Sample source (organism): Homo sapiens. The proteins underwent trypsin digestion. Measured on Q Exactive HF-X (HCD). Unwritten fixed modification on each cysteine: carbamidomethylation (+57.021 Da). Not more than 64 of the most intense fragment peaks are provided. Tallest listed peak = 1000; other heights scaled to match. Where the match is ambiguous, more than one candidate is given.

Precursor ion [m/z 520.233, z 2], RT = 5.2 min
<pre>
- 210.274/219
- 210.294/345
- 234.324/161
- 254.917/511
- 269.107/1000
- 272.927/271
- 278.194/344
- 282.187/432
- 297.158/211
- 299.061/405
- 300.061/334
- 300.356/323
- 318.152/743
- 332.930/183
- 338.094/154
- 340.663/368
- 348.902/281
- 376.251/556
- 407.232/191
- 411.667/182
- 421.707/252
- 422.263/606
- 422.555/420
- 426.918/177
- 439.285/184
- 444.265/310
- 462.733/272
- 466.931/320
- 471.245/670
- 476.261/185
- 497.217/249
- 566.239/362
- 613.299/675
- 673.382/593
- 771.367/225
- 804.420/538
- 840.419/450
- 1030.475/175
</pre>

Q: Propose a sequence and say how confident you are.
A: HMLDS(ph)PQK(+4)
Confidence: 0.99
Alternatives: none

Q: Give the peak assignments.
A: y3 376.251; y6 771.367; b2 269.107; b4 497.217; y6-H3PO4 673.382; y7-H3PO4 804.420; b5-H3PO4 566.239; parent-H3PO4^2 471.245